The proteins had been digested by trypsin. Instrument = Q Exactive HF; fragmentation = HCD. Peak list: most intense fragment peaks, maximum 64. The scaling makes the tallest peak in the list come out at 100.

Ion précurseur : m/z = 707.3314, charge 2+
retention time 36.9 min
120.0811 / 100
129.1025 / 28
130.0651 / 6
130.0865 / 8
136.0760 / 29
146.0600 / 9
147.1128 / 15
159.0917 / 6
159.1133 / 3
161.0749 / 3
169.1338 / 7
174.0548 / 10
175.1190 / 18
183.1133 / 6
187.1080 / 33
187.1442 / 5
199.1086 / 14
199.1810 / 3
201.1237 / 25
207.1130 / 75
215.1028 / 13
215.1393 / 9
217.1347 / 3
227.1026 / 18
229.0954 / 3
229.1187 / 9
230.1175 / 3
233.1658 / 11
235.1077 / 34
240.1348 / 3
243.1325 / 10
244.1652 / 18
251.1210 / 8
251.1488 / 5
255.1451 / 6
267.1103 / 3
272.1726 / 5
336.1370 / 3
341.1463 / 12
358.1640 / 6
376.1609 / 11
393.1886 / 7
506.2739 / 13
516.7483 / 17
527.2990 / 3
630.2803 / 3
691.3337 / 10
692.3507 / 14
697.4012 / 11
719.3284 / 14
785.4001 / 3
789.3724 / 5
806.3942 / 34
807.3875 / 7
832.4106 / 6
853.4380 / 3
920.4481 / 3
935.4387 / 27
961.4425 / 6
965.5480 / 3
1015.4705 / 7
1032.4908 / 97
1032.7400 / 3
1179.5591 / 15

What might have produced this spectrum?
#1 SFFPENWLW[Dioxidation]R - 90%

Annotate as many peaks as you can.
120.0811 -> imm(F) | 159.0917 -> imm(W) | 175.1190 -> y1 | 199.1086 -> internal PE-CO | 207.1130 -> a2 | 227.1026 -> internal PE | 235.1077 -> b2 | 341.1463 -> internal PEN | 376.1609 -> y2-NH3 | 393.1886 -> y2 | 506.2739 -> y3 | 516.7483 -> y7(2+) | 692.3507 -> y4 | 789.3724 -> y5-NH3 | 806.3942 -> y5 | 935.4387 -> y6 | 1015.4705 -> y7-NH3 | 1032.4908 -> y7 | 1179.5591 -> y8